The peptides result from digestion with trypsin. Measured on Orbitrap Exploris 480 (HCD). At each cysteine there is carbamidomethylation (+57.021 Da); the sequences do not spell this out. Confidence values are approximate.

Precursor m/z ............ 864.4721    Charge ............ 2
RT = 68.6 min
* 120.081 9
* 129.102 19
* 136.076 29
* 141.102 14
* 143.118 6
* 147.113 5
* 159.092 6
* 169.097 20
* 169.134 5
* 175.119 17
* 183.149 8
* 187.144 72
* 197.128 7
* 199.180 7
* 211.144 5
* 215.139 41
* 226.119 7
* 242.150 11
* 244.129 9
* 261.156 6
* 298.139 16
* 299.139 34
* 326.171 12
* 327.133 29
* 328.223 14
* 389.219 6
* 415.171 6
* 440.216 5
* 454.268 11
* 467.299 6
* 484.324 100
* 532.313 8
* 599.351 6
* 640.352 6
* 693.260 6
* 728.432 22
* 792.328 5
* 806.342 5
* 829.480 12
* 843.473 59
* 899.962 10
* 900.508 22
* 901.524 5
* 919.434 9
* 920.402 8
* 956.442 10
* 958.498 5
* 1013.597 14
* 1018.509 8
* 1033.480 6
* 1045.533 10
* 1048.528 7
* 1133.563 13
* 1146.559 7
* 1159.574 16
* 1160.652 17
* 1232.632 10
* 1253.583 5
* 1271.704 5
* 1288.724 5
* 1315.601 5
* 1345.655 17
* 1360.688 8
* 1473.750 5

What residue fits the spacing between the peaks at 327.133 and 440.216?
Taking the difference yields 113.083, in agreement with leucine or isoleucine (L/I), residue mass 113.084.

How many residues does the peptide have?
Peptide length = 15 residues.

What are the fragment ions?
299.139 a2 | 327.133 b2 | 136.076 Imm-Y | 900.508 y9 | 728.432 y7 | 129.102 y1-H2O | 1160.652 y11 | 1013.597 y10 | 829.480 y8 | 120.081 Imm-F | 244.129 y2-NH3 | 532.313 y5 | 389.219 int. IQF | 261.156 y2 | 1288.724 y12 | 147.113 y1 | 440.216 b3 | 1271.704 y12-NH3

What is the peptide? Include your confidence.
YYIQFIATPVSALNK - almost certain

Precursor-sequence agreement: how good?
The m/z calculates to 864.4720, so the error is +0.1 ppm.